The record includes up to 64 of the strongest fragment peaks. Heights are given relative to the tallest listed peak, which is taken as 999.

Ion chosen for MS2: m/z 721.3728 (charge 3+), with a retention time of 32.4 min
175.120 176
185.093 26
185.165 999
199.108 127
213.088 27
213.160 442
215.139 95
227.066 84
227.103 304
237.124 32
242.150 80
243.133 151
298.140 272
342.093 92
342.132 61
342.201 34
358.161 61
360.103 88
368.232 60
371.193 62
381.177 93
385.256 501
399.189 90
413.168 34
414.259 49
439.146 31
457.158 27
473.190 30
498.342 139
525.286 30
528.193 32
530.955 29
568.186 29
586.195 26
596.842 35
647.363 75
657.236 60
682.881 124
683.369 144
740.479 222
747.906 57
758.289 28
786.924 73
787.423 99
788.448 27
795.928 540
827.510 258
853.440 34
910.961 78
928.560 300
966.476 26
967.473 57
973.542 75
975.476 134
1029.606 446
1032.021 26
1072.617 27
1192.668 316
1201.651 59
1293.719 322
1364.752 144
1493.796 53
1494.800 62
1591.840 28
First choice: VLEDDPEATYTTSGGKIPIR (99%)
Formula: C94H152N24O34
Calculated mass: 2161.0903 Da
Precursor error: +2.9 ppm
Backbone bonds with an ion: 16 of 19
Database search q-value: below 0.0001
Protein: Ephrin type-A receptor 2 (Epha2, Q03145)
Position in protein: 764-783
Organism: Mus musculus
Residues the ladder does not order: G14-K16, P18-I19
Labelled peaks: 185.165 (a2), 795.928 (y15^2), 385.256 (y3), 1029.606 (y10), 213.160 (b2), 1293.719 (y12), 1192.668 (y11), 227.103 (internal PE), 928.560 (y9), 298.140 (internal PEA), 827.510 (y8), 740.479 (y7), 175.120 (y1), 243.133 (internal LE), 1364.752 (y13), 498.342 (y4), 975.476 (y18^2), 199.108 (internal PE-CO), 682.881 (y13^2), 787.423 (y15-NH3^2), 215.139 (internal LE-CO), 342.093 (internal EDD-H2O), 399.189 (internal PEAT), 360.103 (internal EDD), 910.961 (y17^2), 647.363 (y12^2), 786.924 (y15-H2O^2), 1494.800 (y14 13C), 342.132 (internal DPE), 358.161 (internal LED), 368.232 (y3-NH3), 1493.796 (y14), 414.259 (y8^2), 596.842 (y11^2), 853.440 (y16^2), 413.168 (internal DPEA), 342.201 (b3), 473.190 (internal LEDD), 457.158 (internal EDDP), 213.088 (internal DP), 185.093 (internal DP-CO), 1032.021 (y19^2), 966.476 (y18-H2O^2)

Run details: Biological source: Mus musculus. Digested with trypsin. Analysis was carried out on Q Exactive.